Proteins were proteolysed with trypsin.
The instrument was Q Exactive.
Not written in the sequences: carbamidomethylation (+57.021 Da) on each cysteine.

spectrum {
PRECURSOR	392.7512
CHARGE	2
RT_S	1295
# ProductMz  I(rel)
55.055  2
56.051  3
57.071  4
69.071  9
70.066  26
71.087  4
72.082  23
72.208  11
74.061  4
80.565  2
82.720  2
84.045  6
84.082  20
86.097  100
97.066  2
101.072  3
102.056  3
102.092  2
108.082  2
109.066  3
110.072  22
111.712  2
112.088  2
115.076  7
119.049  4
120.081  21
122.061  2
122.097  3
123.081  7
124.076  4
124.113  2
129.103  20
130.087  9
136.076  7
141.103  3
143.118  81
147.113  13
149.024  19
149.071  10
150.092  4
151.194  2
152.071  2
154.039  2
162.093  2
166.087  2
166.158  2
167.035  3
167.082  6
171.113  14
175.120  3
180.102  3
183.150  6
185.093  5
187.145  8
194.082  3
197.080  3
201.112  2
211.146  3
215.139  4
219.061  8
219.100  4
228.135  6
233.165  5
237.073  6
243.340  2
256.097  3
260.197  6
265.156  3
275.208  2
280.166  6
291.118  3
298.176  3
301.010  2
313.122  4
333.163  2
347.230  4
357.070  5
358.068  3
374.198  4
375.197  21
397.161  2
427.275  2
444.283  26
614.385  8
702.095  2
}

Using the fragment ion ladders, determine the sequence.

The precursor appears at m/z 392.7512 with charge 2+; its neutral mass is 783.488 Da.

y series, reading in from the C-terminus, initial value water plus a proton (19.018):
y1 147.113: +128.095 = K
y2 260.197: +113.084 = L/I
y3 347.230: +87.033 = S
y4 444.283: +97.053 = P
y6 614.385: +170.102 = perhaps A + V, or G + L/I (order unknown)
Delta mass, final y ion to intact peptide (MH+): 170.11 = perhaps A + V, or G + L/I (order unknown)

The b series is read from the N-terminus and starts from a proton (1.007):
b2 171.113: +170.106 = perhaps A + V, or G + L/I (order unknown)
b3 228.135: +57.022 = G

Across the two ladders, b 228.135 to the complement of y 444.283: 113.08 = L/I

Putting the steps together: <gap 170.106>GLPSLK. This is not a full sequence. Mass does not tell L from I, so L stands for either.

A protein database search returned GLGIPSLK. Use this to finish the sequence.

GL accounts for the 170.106 gap (calc. 170.106).
Peptide mass: 783.485 Da (calculated).

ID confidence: 0.99
Peak annotations:
y_1+: 147.113
y_2+: 260.197
y_3+: 347.230
y_4+: 444.283
y_6+: 614.385
b_2+: 171.113
b_3+: 228.135
y_1-H2O+: 129.103
y_1-NH3+: 130.087
a_2+: 143.118
int. PS-H2O: 167.082
int. IP-CO: 183.150
int. PS: 185.093
int. IP: 211.146
int. IPS-H2O: 280.166
int. IPS: 298.176
P immonium: 70.066
K-NH3 immonium: 84.082
L/I immonium: 86.097